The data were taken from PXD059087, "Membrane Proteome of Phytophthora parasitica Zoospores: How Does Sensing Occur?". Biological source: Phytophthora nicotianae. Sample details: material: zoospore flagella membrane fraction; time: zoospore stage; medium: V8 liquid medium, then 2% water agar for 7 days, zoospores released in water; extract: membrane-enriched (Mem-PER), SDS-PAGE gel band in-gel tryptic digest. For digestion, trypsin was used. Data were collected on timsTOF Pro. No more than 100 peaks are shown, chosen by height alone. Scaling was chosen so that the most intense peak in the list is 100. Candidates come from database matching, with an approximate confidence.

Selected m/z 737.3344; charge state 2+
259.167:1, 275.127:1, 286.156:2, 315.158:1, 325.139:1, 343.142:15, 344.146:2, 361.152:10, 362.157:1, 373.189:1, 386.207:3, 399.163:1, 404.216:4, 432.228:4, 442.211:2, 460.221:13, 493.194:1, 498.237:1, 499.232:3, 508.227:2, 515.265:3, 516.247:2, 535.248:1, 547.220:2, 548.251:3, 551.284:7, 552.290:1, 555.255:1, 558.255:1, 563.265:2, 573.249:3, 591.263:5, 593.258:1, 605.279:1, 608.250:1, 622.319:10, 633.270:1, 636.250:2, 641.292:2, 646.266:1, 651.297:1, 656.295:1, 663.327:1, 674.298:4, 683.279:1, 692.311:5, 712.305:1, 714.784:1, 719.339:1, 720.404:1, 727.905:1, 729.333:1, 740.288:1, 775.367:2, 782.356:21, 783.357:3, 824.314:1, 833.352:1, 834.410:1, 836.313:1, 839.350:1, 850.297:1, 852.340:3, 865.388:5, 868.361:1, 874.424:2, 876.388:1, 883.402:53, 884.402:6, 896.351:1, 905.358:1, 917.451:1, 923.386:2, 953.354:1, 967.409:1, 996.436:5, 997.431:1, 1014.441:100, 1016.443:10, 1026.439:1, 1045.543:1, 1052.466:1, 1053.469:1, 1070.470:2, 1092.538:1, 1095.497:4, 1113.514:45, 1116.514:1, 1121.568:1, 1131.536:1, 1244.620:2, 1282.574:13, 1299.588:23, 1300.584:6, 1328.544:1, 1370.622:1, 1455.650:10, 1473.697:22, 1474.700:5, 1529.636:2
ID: SSWVMTC(+57.02)AFEQK
Posterior probability: 0.99
Modified residues: carbamidomethylation on C7
Theoretical neutral mass: 1472.6428 Da
Error: +7.7 ppm
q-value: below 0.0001
Measured neutral mass: 1472.654 Da
Stretches of unproven order: E10-K12
Matched peaks: [(286.156, "internal WV"), (343.142, "b3-18"), (344.146, "b3-18 isotope"), (361.152, "b3"), (362.157, "b3 isotope"), (373.189, "internal SWV"), (386.207, "y3-18"), (404.216, "y3"), (432.228, "a4"), (442.211, "y7^2+"), (460.221, "b4"), (548.251, "y9-18^2+"), (551.284, "y4"), (552.290, "y4 isotope"), (563.265, "a5"), (573.249, "b5-18"), (591.263, "b5"), (622.319, "y5"), (641.292, "y10-18^2+"), (674.298, "b6-18"), (692.311, "b6"), (782.356, "y6"), (783.357, "y6 isotope"), (852.340, "b7"), (865.388, "y7-18"), (883.402, "y7"), (884.402, "y7 isotope"), (905.358, "b8-18"), (923.386, "b8"), (996.436, "y8-18"), (997.431, "y8-18 isotope"), (1014.441, "y8"), (1095.497, "y9-18"), (1113.514, "y9"), (1282.574, "y10-17"), (1299.588, "y10"), (1300.584, "y10 isotope")]